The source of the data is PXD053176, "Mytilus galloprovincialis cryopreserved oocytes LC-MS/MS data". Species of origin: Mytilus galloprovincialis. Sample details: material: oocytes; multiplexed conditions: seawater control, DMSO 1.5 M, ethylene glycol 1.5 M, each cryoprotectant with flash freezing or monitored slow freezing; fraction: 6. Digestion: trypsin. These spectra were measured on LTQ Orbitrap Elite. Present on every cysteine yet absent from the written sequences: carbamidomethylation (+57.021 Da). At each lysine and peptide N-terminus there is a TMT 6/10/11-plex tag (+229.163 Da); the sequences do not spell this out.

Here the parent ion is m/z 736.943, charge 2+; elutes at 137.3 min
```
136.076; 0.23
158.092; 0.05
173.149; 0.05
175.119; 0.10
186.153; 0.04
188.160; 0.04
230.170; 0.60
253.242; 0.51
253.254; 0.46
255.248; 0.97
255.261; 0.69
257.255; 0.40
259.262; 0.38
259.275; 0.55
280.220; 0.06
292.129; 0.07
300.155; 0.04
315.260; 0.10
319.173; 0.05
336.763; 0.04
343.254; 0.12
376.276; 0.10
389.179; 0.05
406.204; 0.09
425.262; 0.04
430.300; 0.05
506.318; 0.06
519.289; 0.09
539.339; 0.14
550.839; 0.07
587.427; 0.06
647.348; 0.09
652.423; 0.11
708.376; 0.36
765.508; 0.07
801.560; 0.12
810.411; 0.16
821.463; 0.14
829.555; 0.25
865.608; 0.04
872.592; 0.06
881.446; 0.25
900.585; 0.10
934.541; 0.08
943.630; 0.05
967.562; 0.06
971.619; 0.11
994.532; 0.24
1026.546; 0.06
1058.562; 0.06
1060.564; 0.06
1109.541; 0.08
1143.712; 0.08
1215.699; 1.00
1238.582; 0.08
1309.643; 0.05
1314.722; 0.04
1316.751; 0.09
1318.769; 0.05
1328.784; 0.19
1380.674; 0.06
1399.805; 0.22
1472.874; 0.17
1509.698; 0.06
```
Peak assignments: 376.276 y1, 539.339 y2, 652.423 y3, 765.508 y4, 967.562 y6, 343.254 b1, 506.318 b2, 708.376 b4, 821.463 b5, 934.541 b6, 315.260 a1, 1472.874 precursor, 136.076 imm. Y, 230.170 cleaved tag
Rank 1: LYSDILYK
Probability correct: 90%
Mods: only the fixed ones; Calculated mass: 1471.8692 Da; Backbone bonds with an ion: 6 of 7; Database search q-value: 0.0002; Source protein: Dipeptidyl peptidase 1 (MGAL_10B025597, A0A8B6HD04); Protein positions: 155-162; Observed mass: 1471.871 Da; Order not shown by the fragments: S3-D4
Probably mixed in: KLEAAEDIAYQLSGSR (3+), giving 175.119 y1, 319.173 y3, 406.204 y4, 519.289 y5, 647.348 y6, 810.411 y7, 829.555 b3, 881.446 y8, 900.585 b4, 994.532 y9, 1215.699 b7, 1309.643 y12, 1328.784 b8, 1380.674 y13